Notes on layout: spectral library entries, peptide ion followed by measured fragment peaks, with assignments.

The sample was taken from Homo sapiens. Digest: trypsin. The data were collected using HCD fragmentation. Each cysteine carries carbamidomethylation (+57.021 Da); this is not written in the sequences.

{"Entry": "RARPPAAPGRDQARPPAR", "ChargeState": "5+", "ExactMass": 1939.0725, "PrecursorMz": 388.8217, "peak_list": [[110.072, 17], [112.087, 20, "immonium R-NH3"], [115.087, 9], [173.128, 19], [175.119, 59, "y1"], [192.627, 28, "b3²⁺"], [210.366, 68], [220.635, 43, "y4²⁺"], [232.640, 22, "b4-NH3²⁺"], [240.098, 19], [325.198, 23, "b6²⁺"], [343.210, 30, "y3"], [346.720, 18], [350.211, 17], [355.470, 15], [360.717, 45, "b7²⁺"], [361.811, 23], [367.220, 39, "b3-NH3"], [367.811, 15], [375.962, 54], [376.213, 41], [377.013, 50], [377.415, 20], [379.823, 9], [382.548, 47, "b11³⁺"], [384.246, 9, "b3"], [385.219, 20, "prec-H2O⁵⁺"], [385.417, 57, "prec-NH3⁵⁺"], [385.618, 71, "prec-NH3⁵⁺ iso1"], [385.817, 55, "prec-NH3⁵⁺ iso2"], [386.017, 26, "prec-NH3⁵⁺ iso3"], [398.233, 53, "y7²⁺"], [401.883, 28], [407.559, 39, "y11³⁺"], [425.235, 27, "b12³⁺"], [431.238, 33, "y12³⁺"], [435.233, 29], [435.499, 19], [435.750, 9], [439.581, 9], [440.262, 66, "y4"], [442.247, 14], [442.497, 16], [446.750, 50], [447.000, 27], [448.913, 23, "b13³⁺"], [454.206, 15], [454.588, 17], [454.917, 44, "y13³⁺"], [455.746, 32, "y8²⁺"], [459.593, 20], [466.692, 14], [471.015, 86], [471.264, 56], [481.520, 22], [486.939, 26], [487.269, 100, "y14³⁺"], [495.271, 48], [515.327, 27], [519.619, 40, "y15³⁺"], [522.204, 16], [531.208, 17], [553.795, 22, "y10-NH3²⁺"], [602.320, 18, "y11-NH3²⁺"]]}
Match probability: 99%